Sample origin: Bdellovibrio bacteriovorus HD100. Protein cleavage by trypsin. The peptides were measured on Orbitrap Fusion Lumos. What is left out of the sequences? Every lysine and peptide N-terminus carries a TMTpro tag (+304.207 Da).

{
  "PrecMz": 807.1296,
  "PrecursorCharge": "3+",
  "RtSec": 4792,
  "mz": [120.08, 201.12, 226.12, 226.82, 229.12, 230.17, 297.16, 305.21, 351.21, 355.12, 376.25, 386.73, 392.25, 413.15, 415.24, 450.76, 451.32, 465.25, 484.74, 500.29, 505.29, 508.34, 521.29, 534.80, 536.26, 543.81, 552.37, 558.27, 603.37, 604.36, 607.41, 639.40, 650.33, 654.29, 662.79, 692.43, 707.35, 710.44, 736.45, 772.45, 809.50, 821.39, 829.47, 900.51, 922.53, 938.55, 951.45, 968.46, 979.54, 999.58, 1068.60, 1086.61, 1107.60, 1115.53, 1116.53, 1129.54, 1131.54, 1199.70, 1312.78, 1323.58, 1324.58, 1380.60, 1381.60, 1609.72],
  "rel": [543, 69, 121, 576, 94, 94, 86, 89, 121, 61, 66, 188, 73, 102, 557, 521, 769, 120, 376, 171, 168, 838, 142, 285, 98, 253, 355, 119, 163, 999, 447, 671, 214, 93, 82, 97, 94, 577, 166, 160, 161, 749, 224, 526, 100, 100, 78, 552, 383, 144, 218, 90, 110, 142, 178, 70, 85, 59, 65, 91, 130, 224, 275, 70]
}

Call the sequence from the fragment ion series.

With m/z 807.1296 and charge 3+, the precursor has a neutral mass of 2418.367 Da.

y series read C-terminus first; origin at water plus a proton (19.018):
y1 451.32: +432.30 = K(+304.21)
y2 508.34: +57.02 = G
y3 607.41: +99.07 = V
y4 736.45: +129.04 = E
y? 979.54: +243.09 = perhaps D + Q, or E + N, or G + W (order unknown)
y? 1107.60: +128.06 = Q
What is left from the last y ion to MH+: 1311.77 = an unread stretch

In the b series, reading runs from the N-terminus and begins at a proton (1.007):
b1 376.25: +375.24 = A with the terminal +304.21
b2 505.29: +129.04 = E
b3 604.36: +99.07 = V
b5 772.45: +168.09 = perhaps A + P (order unknown)
b6 829.47: +57.02 = G
b7 900.51: +71.04 = A
b8 999.58: +99.07 = V
b9 1086.61: +87.03 = S
b10 1199.70: +113.09 = L/I
b11 1312.78: +113.08 = L/I

That gives AEV[gap 168.09]GAVSLLQ[gap 243.09]EVGK; these steps do not settle the rest. Any L could be I.

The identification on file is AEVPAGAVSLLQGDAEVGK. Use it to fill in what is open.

The gap of 168.09 is PA, calculated 168.090.
The gap of 243.09 is GDA, calculated 243.086.
Calculated mass 2418.362 Da; observed 2418.367 Da.

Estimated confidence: secure
What each peak is: y1 = 451.32; y2 = 508.34; y3 = 607.41; y4 = 736.45; y7 = 979.54; y8 = 1107.60; b1 = 376.25; b2 = 505.29; b3 = 604.36; b5 = 772.45; b6 = 829.47; b7 = 900.51; b8 = 999.58; b9 = 1086.61; b10 = 1199.70; b11 = 1312.78; b9-H2O = 1068.60; int PAG = 226.12; int PAGA = 297.16; cleaved tag = 305.21